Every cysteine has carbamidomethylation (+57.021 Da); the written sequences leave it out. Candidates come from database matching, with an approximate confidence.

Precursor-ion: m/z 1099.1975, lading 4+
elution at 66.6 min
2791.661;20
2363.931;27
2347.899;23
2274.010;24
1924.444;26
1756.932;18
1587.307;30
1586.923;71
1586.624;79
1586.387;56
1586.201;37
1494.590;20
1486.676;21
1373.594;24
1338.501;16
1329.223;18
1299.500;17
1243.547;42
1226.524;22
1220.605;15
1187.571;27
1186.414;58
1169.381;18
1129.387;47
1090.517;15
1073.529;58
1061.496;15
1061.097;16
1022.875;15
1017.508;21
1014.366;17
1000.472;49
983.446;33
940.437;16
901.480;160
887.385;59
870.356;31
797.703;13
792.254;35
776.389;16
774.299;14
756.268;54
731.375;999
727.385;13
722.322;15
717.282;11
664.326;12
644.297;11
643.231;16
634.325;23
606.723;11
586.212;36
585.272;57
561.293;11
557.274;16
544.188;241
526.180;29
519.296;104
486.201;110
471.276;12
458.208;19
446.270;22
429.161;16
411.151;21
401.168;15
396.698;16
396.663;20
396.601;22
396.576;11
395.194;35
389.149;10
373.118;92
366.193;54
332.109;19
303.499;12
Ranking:
1. QDSDRDGILNEFDDDDDNDGIPDSEDPDSNGDGIPDCIVK 0.90
Calculated mass: 4392.7844 Da
Precursor error: -5.3 ppm
Bonds covered: 12 of 39
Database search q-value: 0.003
Neutral mass: 4392.761 Da
Order taken from the database: Q1-D6, N10-E11, F12-D26, P27-S29, G31-D32, G33-I34, C37-K40
Interpreted peaks: 731.375 y6 | 544.188 int. PDSED | 901.480 y8 | 486.201 int. IPDC | 519.296 y4 | 373.118 int. PDC | 887.385 b8 | 1073.529 y10 | 585.272 int. PDCIV | 366.193 y6++ | 1000.472 b9 | 1243.547 b11 | 586.212 int. PDSNGD | 983.446 b9-NH3 | 870.356 b8-NH3 | 1187.571 y11 | 1373.594 b12-NH3 | 634.325 y5 | 2347.899 b21-NH3 | 1226.524 b11-NH3 | 1486.676 y14 | 1494.590 b27-NH3++ | 332.109 int. DSE | 429.161 int. PDSE | 774.299 b7 | 717.282 b6 | 389.149 int. DCI

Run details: Taxonomy: Schistosoma mansoni. Sample details: material: esophageal fragment; time: adult, 45 days after mouse infection. Protein digestion was performed with trypsin.